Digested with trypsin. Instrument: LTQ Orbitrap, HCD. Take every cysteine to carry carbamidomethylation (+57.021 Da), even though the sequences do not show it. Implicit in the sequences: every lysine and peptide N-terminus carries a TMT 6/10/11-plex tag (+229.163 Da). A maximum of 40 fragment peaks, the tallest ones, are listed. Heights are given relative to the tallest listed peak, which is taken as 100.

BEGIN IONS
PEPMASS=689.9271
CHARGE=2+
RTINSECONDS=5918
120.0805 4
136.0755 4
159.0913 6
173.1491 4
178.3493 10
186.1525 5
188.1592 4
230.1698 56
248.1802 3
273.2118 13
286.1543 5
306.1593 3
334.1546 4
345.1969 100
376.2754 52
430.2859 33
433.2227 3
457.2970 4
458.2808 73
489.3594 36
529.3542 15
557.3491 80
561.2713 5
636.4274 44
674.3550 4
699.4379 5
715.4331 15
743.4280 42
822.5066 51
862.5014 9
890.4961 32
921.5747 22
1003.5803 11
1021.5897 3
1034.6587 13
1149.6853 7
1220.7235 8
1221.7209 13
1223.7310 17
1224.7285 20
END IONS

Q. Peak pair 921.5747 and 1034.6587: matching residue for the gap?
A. The step is 113.0840; leucine or isoleucine (L/I) has residue mass 113.0841 and matches it.

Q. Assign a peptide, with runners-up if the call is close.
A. DIVWFLK
Certainty: 99%

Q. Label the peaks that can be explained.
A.
imm(F) 120.0805
imm(W) 159.0913
tag ion 230.1698
internal VW 286.1543
internal WF-28 306.1593
internal WF 334.1546
b1 345.1969
y1 376.2754
a2 430.2859
internal VWF 433.2227
b2 458.2808
y2 489.3594
a3 529.3542
b3 557.3491
y3 636.4274
a4 715.4331
b4 743.4280
y4 822.5066
a5 862.5014
b5 890.4961
y5 921.5747
b6 1003.5803
y6 1034.6587

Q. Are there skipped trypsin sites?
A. None.

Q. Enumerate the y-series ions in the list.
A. y1, y2, y3, y4, y5 and y6.